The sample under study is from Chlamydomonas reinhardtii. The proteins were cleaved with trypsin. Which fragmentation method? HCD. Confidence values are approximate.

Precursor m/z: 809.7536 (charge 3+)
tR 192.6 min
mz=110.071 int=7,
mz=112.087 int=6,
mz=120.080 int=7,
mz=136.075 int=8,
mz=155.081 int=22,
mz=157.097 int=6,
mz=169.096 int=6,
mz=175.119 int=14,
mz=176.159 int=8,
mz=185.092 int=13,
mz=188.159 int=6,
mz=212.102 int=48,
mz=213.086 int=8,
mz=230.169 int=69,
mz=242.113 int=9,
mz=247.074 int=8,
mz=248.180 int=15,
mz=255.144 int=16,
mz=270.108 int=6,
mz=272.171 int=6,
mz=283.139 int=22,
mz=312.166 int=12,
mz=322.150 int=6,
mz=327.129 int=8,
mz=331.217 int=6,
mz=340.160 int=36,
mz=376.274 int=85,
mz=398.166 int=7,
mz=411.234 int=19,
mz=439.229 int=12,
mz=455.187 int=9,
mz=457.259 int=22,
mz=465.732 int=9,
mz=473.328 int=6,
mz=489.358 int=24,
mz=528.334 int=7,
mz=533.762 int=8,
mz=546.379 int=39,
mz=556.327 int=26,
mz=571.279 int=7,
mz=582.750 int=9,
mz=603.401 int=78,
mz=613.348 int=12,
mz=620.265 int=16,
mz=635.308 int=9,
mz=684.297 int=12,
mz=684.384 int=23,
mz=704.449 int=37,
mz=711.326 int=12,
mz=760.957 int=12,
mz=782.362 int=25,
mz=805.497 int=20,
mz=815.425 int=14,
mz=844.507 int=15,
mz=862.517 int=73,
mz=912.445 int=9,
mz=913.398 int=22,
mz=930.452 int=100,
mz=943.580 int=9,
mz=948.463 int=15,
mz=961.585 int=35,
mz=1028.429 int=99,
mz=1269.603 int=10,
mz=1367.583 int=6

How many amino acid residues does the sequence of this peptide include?
22 residues in total.

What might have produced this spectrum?
[TMT6plex]-TGS[Phospho]VGAMDPGGAGVVGTTGGLK[TMT6plex]
How sure: good, 95%

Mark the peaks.
mz,ion
376.274,y1
489.358,y2
546.379,y3
603.401,y4
704.449,y5
805.497,y6
862.517,y7
961.585,y8
331.217,b1
711.326,b5
782.362,b6
913.398,b7
1028.429,b8
1367.583,b13
844.507,y7-H2O
943.580,y8-H2O
457.259,b3-H3PO4
556.327,b4-H3PO4
613.348,b5-H3PO4
684.384,b6-H3PO4
815.425,b7-H3PO4
930.452,b8-H3PO4
1269.603,b13-H3PO4
155.081,internal PG
157.097,internal VG
185.092,internal DP-CO
212.102,internal PGG
213.086,internal DP
247.074,internal MD
270.108,internal DPG
283.139,internal PGGA
327.129,internal DPGG
340.160,internal PGGAG
439.229,internal PGGAGV
230.169,cleaved tag

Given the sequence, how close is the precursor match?
From the calculated m/z, 809.7500, an error of +4.4 ppm follows.

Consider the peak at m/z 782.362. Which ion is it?
m/z 782.362 = b6; the first 6 residues (TGSVGA), charge 1+.

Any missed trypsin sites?
No.